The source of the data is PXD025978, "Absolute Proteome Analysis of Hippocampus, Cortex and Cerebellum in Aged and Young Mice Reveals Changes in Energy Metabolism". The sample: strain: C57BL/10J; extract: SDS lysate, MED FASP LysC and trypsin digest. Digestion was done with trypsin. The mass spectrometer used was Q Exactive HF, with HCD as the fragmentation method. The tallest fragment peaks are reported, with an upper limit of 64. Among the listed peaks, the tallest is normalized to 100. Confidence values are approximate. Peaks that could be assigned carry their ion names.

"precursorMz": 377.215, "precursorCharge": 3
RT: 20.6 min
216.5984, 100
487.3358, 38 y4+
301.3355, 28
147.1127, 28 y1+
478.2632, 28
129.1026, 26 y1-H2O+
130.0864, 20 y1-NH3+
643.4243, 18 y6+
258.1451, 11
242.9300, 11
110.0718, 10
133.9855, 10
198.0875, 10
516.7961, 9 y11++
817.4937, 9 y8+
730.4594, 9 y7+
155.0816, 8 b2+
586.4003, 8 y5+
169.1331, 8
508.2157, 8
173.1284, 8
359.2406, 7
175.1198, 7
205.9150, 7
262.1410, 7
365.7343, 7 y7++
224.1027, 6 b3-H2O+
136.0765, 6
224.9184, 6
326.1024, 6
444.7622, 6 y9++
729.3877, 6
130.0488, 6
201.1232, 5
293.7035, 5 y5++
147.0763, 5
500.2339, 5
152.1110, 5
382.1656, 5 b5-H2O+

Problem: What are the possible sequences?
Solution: PGSASSGVARLK
Confidence in the match: confident

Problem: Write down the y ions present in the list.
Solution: y1, y4, y5, y6, y7, y8, y9 and y11.

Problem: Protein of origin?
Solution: Cytospin-B (Specc1, Q5SXY1), residues 62 to 73.

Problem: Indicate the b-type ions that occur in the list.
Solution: b2.